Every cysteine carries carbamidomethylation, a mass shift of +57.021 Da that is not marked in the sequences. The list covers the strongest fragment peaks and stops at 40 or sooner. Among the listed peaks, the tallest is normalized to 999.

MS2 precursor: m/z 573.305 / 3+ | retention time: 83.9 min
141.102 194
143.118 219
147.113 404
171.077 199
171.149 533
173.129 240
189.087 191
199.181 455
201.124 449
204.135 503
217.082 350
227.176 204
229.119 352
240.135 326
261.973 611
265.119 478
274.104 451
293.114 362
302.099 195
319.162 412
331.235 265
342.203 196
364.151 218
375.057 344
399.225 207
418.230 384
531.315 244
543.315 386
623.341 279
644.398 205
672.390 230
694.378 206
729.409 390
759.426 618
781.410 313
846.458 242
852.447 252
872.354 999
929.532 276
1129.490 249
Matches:
* IIGVEPEGAASAYEAIK | 90%
Monoisotopic mass: 1716.8934 Da | Matched intensity: 17% | Bonds covered: 7 of 16 | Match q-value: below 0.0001 | Protein: threonine ammonia-lyase (ilvA, D5RDB3) | Protein positions: 198-214 | Species: Fusobacterium nucleatum | Precursor neutral mass: 1716.893 Da | Order not fixed by the main ion series: G3-A9, Y13-E14, A15-I16
What each peak is:
- y1, 147.113
- a2, 199.181
- b2, 227.176
- y3, 331.235
- y5, 623.341
- y6, 694.378
- y7, 781.410
- y8, 852.447

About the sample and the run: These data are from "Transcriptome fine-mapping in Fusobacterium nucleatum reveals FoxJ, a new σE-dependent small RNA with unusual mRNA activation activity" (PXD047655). Species: Fusobacterium nucleatum subsp. nucleatum ATCC 23726. Conditions of this sample: strain: ATCC 23726; material: cells; genome: NZ_CP028109.1. Digestion: trypsin. The fragmentation method was HCD, and the measurements were made on Orbitrap Fusion.